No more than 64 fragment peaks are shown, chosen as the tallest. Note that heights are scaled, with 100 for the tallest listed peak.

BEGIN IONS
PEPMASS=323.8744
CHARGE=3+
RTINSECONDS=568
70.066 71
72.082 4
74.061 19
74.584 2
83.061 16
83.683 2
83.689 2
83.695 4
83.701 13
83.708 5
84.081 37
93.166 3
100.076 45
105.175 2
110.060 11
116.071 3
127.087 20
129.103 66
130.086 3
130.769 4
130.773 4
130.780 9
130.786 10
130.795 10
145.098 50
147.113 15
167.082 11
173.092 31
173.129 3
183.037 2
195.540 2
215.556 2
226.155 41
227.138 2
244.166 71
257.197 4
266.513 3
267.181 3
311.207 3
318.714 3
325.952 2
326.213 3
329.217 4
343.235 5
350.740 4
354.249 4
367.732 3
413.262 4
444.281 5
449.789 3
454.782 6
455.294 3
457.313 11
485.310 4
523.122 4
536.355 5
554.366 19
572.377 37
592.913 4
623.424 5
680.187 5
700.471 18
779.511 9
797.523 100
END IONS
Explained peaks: {"y1 +K": 147.113, "y1^2": 74.061, "y2 +P": 244.166, "y3 +V": 343.235, "y4 +T": 444.281, "y5 +K": 572.377, "y6 +K": 700.471, "y6^2": 350.740, "y7 +P": 797.523, "y7^3": 266.513, "y8^2 +T": 449.789, "b2 +AT": 173.092, "y1-18": 129.103, "y1-17": 130.086, "y2-18": 226.155, "y2-17": 227.138, "y3-17": 326.213, "y5-18": 554.366, "y7-18": 779.511, "a2": 145.098, "p^2": 485.310, "KK internal": 257.197, "KTV-18 internal": 311.207, "KTV internal": 329.217, "PKK internal": 354.249, "KKTV internal": 457.313, "Imm-P": 70.066, "Imm-V": 72.082, "Imm-K-17": 84.081}
Assignment: ATPKKTVPK
Posterior probability: 99%
Alternative assignments: none in contention
Modifications: none
Chemical formula: C44H80N12O12
Backbone bonds with an ion: 8 of 8
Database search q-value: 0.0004
Protein match: Nucleolar and coiled-body phosphoprotein 1 (NOLC1, Q14978)
Protein positions: 237-245
Protein's organism: Homo sapiens
Measured neutral mass: 968.601 Da
Stretches of unproven order: none

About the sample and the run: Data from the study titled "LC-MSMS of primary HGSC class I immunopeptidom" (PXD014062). Material from Homo sapiens was analysed. Sample details: material: ovarian tumor tissue; clinical group: high-grade serous ovarian carcinoma; extract: MHC class I immunoprecipitated peptides (W6/32). No enzymatic digestion preceded the measurement of these peptides. Instrument | Q Exactive HF.